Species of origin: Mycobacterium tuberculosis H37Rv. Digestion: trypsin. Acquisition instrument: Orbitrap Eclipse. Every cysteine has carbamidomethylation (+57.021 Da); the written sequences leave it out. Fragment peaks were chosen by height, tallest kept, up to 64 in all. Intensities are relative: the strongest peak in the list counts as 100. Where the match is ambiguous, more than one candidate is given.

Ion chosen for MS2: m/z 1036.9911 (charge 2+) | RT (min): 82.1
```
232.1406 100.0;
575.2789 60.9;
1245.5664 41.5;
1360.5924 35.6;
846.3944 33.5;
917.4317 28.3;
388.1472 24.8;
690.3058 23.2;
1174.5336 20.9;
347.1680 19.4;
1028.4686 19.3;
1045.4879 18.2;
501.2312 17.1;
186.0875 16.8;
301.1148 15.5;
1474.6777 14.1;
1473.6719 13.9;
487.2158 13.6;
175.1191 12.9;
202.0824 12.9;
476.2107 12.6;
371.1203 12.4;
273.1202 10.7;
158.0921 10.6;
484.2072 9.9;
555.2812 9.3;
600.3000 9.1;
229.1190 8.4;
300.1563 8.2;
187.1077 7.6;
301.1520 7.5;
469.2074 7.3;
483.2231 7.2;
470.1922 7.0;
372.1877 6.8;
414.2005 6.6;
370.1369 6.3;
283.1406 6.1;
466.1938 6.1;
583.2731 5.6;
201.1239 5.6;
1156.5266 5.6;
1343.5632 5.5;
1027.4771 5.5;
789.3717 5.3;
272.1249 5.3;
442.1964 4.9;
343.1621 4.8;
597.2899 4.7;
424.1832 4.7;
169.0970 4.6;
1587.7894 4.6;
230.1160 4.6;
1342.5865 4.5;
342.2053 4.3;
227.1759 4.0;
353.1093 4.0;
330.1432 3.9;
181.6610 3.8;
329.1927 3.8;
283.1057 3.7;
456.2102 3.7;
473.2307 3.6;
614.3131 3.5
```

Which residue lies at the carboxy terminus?
It is arginine (R).

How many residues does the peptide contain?
20 residues in total.

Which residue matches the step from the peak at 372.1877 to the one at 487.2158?
The peaks are 115.0281 apart, matching aspartate (D) with residue mass 115.0269.

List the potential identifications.
1) VSNADLLDAEQAGVDVEDGR (prob. 99%)

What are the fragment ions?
{"158.0921": "y1-NH3", "169.0970": "b2-H2O", "175.1191": "y1", "186.0875": "internal NA", "187.1077": "b2", "201.1239": "internal DL-CO", "202.0824": "internal SN", "227.1759": "internal LL", "229.1190": "internal DL", "232.1406": "y2", "272.1249": "internal GVD", "273.1202": "internal SNA", "283.1406": "b3-H2O", "300.1563": "internal ADL", "301.1148": "internal NAD", "301.1520": "b3", "330.1432": "y3-NH3", "342.2053": "internal DLL", "343.1621": "internal AGVD", "347.1680": "y3", "372.1877": "b4", "388.1472": "internal SNAD", "414.2005": "internal NADL", "469.2074": "b5-H2O", "470.1922": "b5-NH3", "476.2107": "y4", "487.2158": "b5", "575.2789": "y5", "583.2731": "b6-NH3", "600.3000": "b6", "690.3058": "y6", "789.3717": "y7", "846.3944": "y8", "917.4317": "y9", "1027.4771": "y10-H2O", "1028.4686": "prec-NH3++", "1045.4879": "y10", "1174.5336": "y11", "1245.5664": "y12", "1342.5865": "y13-H2O", "1343.5632": "y13-NH3", "1360.5924": "y13", "1473.6719": "y14", "1474.6777": "y14 isotope"}